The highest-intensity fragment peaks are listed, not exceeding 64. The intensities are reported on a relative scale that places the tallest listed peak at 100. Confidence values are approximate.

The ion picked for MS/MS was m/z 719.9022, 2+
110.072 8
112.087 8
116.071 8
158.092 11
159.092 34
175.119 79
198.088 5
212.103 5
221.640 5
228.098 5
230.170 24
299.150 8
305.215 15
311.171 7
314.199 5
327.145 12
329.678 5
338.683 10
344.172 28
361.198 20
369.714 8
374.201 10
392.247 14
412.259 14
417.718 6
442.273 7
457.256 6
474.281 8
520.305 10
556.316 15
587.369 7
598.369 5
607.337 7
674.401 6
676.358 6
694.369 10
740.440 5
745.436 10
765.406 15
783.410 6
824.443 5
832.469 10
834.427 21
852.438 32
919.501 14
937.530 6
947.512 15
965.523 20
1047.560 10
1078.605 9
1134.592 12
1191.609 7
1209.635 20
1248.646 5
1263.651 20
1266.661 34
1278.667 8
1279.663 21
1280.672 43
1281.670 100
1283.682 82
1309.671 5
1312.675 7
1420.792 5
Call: (+304.21)-SQSSASLIWR (0.99)
Mods: a TMTpro tag on the N-terminus
Formula: C57[13C]7H104N16[15N]2O19
Bond coverage: 9 of 9
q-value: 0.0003
From protein: A-kinase anchor protein 9 (AKAP9, Q99996)
Organism: Homo sapiens
Residues the ladder does not order: none
Fragment annotation: 175.119 y1, 361.198 y2, 474.281 y3, 587.369 y4, 674.401 y5, 745.436 y6, 832.469 y7, 919.501 y8, 1047.560 y9, 392.247 b1, 520.305 b2, 607.337 b3, 694.369 b4, 765.406 b5, 852.438 b6, 965.523 b7, 1078.605 b8, 158.092 y1-NH3, 344.172 y2-NH3, 457.256 y3-NH3, 676.358 b4-H2O, 834.427 b6-H2O, 947.512 b7-H2O, 824.443 a6, 937.530 a7, 112.087 immonium R-NH3, 159.092 immonium W, 305.215 whole tag

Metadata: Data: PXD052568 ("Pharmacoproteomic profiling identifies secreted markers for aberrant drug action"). The sample comes from Homo sapiens. For digestion, trypsin was used.